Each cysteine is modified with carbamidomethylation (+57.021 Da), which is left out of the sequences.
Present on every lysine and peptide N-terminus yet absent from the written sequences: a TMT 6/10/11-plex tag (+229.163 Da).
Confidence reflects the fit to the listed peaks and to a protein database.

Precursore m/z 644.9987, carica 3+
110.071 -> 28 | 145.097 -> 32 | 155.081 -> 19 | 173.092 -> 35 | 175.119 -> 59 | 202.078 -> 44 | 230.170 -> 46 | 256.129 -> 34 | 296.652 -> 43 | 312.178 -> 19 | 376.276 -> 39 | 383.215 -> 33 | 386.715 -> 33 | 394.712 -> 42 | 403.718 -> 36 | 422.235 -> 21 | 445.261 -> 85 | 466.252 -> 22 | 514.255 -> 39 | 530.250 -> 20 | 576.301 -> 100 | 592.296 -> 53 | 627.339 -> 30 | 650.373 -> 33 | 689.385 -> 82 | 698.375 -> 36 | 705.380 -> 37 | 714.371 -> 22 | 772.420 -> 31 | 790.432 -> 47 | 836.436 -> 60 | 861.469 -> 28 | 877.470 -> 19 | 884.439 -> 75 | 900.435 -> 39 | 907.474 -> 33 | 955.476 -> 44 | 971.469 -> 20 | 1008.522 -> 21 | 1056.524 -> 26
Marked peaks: b2 at 445.261 | y8 at 884.439 | y1 at 175.119 | b3 at 592.296 | intact tag at 230.170 | y9 at 955.476 | y4 at 514.255 | b4 at 705.380 | y6 at 698.375 | y3 at 383.215 | y5 at 627.339 | immonium H at 110.071 | y10 at 1056.524 | y2 at 312.178 | b6 at 877.470
Top candidate: SQM(+15.99)LTATAGEAIMAHR
Confidence in the match: 95%
Error: -0.9 ppm | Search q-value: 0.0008

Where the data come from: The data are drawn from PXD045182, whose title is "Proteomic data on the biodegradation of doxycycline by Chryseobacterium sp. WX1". Organism(s): Chryseobacterium sp. P567. The proteins were cleaved with trypsin. Measured on Orbitrap Exploris 480 (HCD).